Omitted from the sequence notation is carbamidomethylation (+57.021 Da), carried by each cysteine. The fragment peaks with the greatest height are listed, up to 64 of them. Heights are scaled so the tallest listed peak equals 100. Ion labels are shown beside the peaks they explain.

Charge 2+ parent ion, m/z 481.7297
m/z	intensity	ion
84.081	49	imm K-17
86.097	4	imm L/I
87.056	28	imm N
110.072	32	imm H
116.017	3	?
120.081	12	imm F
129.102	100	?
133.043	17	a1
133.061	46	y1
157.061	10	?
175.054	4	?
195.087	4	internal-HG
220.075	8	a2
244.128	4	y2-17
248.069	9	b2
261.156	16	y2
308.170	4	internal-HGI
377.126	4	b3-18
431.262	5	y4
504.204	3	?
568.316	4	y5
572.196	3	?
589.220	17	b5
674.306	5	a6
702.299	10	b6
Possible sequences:
1) CSFHGIKN, probability 99%
Modified residues: only the fixed ones; Molecular formula: C41H63N13O12S; Error: +0.9 ppm; Neutral mass: 961.445 Da; Residues the ladder does not order: C1-S2

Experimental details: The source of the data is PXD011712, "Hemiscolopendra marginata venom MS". The sample analysed here came from Hemiscolopendra marginata. Sample conditions: material: whole venom; treatment: spiked with E. coli protein standards. Digestion was done with trypsin. Tandem mass spectra were obtained on Q Exactive.